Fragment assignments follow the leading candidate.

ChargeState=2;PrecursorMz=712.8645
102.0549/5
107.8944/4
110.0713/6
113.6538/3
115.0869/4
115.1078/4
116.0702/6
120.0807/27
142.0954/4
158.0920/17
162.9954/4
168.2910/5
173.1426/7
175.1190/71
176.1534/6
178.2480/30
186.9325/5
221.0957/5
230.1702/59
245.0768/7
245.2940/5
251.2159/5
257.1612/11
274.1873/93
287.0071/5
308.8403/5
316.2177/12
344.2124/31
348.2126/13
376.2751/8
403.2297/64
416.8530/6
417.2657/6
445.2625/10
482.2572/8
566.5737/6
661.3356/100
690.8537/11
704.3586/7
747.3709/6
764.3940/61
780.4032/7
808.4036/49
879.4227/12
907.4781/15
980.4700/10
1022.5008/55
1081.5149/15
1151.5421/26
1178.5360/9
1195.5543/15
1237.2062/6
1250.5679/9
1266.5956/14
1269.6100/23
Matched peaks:
- 175.12: y1
- 274.19: y2
- 403.23: y3
- 764.39: y6
- 879.42: y7
- 980.47: y8
- 1081.51: y9
- 344.21: b1
- 445.26: b2
- 661.34: b4
- 808.40: b5
- 907.48: b6
- 1022.50: b7
- 1151.54: b8
- 158.09: y1-17
- 257.16: y2-17
- 747.37: y6-17
- 316.22: a1
- 417.27: a2
- 704.36: p-17^2+
- 245.08: int DE
- 102.05: imm E
- 120.08: imm F
- 230.17: tag ion
Possible identities: {"[+229.1629]-NTTDFVDEVR": 0.99}
Molecular formula: C58[13C]4H98N15[15N]O22 | Share of listed intensity explained: 76% | Protein match: Ribonuclease P protein subunit p38 (RPP38, P78345) | Residues the ladder does not order: none

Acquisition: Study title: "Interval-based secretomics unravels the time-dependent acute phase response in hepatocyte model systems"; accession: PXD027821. The sample originates from Homo sapiens. The digesting enzyme was trypsin. MS instrument: Q Exactive.